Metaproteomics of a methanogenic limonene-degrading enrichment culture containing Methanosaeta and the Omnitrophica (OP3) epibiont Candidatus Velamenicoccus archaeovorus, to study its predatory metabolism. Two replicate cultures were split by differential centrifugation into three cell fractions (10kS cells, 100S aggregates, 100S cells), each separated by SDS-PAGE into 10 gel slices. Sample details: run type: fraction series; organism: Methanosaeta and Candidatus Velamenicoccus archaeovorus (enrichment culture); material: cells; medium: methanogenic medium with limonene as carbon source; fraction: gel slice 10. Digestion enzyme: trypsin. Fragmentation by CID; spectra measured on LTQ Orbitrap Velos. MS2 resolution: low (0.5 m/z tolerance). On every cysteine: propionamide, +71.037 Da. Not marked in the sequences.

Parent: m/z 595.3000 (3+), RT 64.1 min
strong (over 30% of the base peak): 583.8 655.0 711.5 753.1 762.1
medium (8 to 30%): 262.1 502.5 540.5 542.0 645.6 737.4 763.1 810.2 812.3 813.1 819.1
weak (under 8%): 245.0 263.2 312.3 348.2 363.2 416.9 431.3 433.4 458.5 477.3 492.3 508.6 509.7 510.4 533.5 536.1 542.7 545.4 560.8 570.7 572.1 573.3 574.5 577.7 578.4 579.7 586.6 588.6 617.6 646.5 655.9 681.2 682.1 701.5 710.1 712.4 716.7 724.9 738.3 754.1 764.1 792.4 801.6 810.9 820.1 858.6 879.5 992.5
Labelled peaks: 348.2 = y4; 477.3 = y5 +E; 737.4 = y7 +FL; 433.4 = y8^2+ +K; 533.5 = y10^2+ +AE; 655.0 = y12^2+ +DQ; 711.5 = y13^2+ +I; 762.1 = y14^2+ +T; 819.1 = y15^2+ +N; 262.1 = b2 +FN; 363.2 = b3 +T; 502.5 = y14-H2O^3+; 540.5 = y15-H2O^3+; 245.0 = b2-NH3; 753.1 = y14-H2O^2+ or b13-H2O^2+; 738.3 = y7 13C
Best match: FNTIDQAEKFLESGGK (high)
Modifications: none | Molecular formula: C79H122N20O27 | Monoisotopic mass: 1782.8788 Da | Intensity explained: 54% | Cleavages seen: 9 of 15 | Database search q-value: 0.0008 | Observed mass: 1782.878 Da | Stretches of unproven order: D5-Q6, A7-E8, F10-L11, S13-K16